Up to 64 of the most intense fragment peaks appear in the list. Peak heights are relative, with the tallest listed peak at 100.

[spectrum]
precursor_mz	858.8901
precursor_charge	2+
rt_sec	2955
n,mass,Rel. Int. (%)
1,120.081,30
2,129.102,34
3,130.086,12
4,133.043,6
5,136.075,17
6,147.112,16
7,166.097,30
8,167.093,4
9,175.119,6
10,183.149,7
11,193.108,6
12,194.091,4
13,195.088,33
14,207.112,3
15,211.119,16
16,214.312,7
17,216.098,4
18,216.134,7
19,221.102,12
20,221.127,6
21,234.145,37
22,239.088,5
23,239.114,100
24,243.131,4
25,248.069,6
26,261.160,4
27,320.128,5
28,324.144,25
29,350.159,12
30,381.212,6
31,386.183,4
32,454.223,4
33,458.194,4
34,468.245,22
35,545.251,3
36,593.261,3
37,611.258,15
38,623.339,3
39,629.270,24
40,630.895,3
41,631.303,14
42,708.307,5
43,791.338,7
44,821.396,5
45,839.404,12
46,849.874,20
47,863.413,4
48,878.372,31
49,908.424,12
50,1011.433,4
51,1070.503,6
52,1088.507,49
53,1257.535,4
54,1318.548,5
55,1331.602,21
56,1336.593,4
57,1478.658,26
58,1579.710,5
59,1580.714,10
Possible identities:
* HTFGGEPISC(cam)YSFSK - 99%
Molecular formula: C77H109N19O24S
Theoretical neutral mass: 1715.7614 Da
Error: +2.5 ppm
Matched intensity: 74%
Taxon: Dreissena polymorpha
Stretches of unproven order: G4-E6, P7-I8
Peak assignments: b2 = 239.11 | y9 = 1088.51 | y2 = 234.15 | y1-H2O = 129.10 | y7 = 878.37 | imm. F = 120.08 | y13 = 1478.66 | b6 = 629.27 | y4 = 468.25 | y12 = 1331.60 | parent-H2O++ = 849.87 | imm. Y = 136.08 | y1 = 147.11 | a2 = 211.12 | b6-H2O = 611.26 | y5 = 631.30 | b8 = 839.40 | b2-H2O = 221.10 | y1-NH3 = 130.09 | b9-H2O = 908.42 | y2-H2O = 216.13 | y6 = 791.34 | y3 = 381.21 | int. SC(cam) = 248.07 | y9-H2O = 1070.50 | imm. C(cam) = 133.04 | b8-H2O = 821.40 | b7-H2O = 708.31 | b12-H2O = 1318.55 | y14 = 1579.71 | y11-NH3 = 1257.54 | b3 = 386.18

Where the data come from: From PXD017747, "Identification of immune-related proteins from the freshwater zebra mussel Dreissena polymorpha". The sample analysed here came from Dreissena polymorpha. Proteins were subjected to digestion with trypsin. Instrument used: Q Exactive HF.